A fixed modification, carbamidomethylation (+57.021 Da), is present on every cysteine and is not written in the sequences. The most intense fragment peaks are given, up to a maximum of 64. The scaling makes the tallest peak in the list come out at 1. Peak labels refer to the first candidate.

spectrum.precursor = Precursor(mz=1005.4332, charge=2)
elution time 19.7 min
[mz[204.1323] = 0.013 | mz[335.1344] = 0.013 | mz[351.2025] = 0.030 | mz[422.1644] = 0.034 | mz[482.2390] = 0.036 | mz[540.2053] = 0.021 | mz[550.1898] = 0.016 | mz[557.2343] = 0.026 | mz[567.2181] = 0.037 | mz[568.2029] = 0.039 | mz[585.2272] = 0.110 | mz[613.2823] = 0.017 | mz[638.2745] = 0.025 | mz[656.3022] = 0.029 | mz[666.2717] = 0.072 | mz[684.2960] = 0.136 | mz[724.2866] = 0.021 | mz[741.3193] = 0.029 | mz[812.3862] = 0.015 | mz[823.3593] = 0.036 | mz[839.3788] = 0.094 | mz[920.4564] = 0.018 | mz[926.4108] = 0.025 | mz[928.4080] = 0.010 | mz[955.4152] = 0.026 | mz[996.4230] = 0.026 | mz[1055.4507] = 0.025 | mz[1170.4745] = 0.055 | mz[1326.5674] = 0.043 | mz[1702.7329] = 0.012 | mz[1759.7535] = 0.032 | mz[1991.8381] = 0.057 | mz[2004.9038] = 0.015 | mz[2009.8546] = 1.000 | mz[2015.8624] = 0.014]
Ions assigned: y2 +GK 204.1323; y3 +F 351.2025; y4 +M 482.2390; y5 +M 613.2823; y7 +PE 839.3788; y8 +S 926.4108; y9 +E 1055.4507; y10 +D 1170.4745; y12 +GV 1326.5674; y15 +NYV 1702.7329; y16 +G 1759.7535; b4 422.1644; b5 +Y 585.2272; b6 +V 684.2960; b7 +G 741.3193; b9 +VD 955.4152; b5-H2O 567.2181; b5-NH3 568.2029; b7-NH3 724.2866; b8-NH3 823.3593; a5 557.2343; a6 656.3022; precursor-H2O^2 996.4230; precursor 2009.8546; internal YGN 335.1344
Interpretation: SYGNYVGVDESPEMMFGK
Estimated probability: 0.99
Could also be: none
Modifications: none
Chemical formula: C88H128N20O30S2
Monoisotopic mass: 2008.8547 Da
Intensity explained: 88%
Bonds covered: 14 of 17
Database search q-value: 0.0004
Protein's organism: Akkermansia muciniphila

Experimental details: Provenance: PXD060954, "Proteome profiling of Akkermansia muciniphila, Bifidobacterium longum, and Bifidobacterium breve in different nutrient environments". In terms of species, the sample is from Akkermansia muciniphila ATCC BAA-835. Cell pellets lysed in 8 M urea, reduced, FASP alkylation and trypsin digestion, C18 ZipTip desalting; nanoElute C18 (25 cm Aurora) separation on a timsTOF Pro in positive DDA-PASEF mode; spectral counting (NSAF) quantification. The sample: strain: ATCC BAA-835; treatment: monoculture; medium: BHI base medium; material: cell pellet; time: 24 h. The sample was digested using trypsin. Mass spectrometer used: timsTOF Pro.